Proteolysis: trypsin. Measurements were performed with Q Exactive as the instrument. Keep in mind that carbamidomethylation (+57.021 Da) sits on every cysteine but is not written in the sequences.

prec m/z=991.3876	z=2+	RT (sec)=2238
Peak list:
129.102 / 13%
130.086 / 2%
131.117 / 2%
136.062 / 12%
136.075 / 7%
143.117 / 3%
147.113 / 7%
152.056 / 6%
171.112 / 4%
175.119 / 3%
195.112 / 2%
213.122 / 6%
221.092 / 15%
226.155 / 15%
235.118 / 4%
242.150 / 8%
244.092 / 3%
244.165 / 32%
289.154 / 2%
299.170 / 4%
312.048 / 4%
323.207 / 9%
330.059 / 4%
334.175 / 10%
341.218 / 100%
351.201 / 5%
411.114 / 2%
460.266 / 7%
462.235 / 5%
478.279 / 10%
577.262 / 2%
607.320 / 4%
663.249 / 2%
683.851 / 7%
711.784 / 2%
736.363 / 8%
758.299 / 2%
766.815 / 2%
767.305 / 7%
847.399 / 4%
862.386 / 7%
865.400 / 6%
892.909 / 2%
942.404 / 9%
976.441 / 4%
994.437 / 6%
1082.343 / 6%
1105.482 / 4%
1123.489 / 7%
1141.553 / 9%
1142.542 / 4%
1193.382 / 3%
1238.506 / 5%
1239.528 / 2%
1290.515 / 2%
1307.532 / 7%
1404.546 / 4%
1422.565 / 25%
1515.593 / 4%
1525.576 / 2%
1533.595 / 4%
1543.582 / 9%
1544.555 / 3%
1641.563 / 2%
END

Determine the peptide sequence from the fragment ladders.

Neutral mass 1980.761 Da (precursor m/z 991.3876, 2+).

y fragments, read from the C-terminus, starting with one water and one proton (19.018):
y1 147.113: +128.095 = K
y2 244.165: +97.052 = P
y3 341.218: +97.053 = P
y4 478.279: +137.061 = H
y5 607.320: +129.041 = E
y6 736.363: +129.043 = E
y7 865.400: +129.037 = E
y8 994.437: +129.037 = E
y9 1123.489: +129.052 = E
y10 1238.506: +115.017 = D
Last y -> MH+ (whole peptide): 743.26 = an unread stretch

b-ion ladder, read starting at the N-terminus, from a single proton (1.007):
b2 221.092: +220.085 = a mass that would fit G + Y
b3 334.175: +113.083 = L/I
b4 462.235: +128.060 = Q
b5 577.262: +115.027 = D
b(n) 1641.563: +1064.301 = an unread stretch
The last b ion falls 322.19 short of MH+ minus water, which corresponds to an unread stretch

From b 577.262, y 1238.506 and the neutral mass: 167.01 = S(+79.97)

These singly charged ions give only part of the sequence: (220.085 Da)LQDS(ph)DEEEEEHPPK. Each L may be isoleucine.

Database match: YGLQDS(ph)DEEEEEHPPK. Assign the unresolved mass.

220.085 = YG (calculated 220.085)
Total: 1980.763 Da calculated, 1980.761 Da from the precursor.

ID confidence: 0.99
Labelled peaks: y1 147.11; y2 244.17; y3 341.22; y4 478.28; y5 607.32; y6 736.36; y7 865.40; y8 994.44; y9 1123.49; y10 1238.51; b2 221.09; b3 334.18; b4 462.24; b5 577.26; b13 1641.56; y1-H2O 129.10; y1-NH3 130.09; y2-H2O 226.16; y3-H2O 323.21; y4-H2O 460.27; y7-H2O 847.40; y8-H2O 976.44; y9-H2O 1105.48; y11-H3PO4 1307.53; y12-H3PO4 1422.57; y12-H3PO4 2+ 711.78; b13-H3PO4 1543.58; prec-H3PO4 2+ 942.40; int(GL-CO) 143.12; int(GL) 171.11; int(PP) 195.11; int(HP) 235.12; int(LQ) 242.15; int(QD) 244.09; int(GLQ) 299.17; imm Y 136.08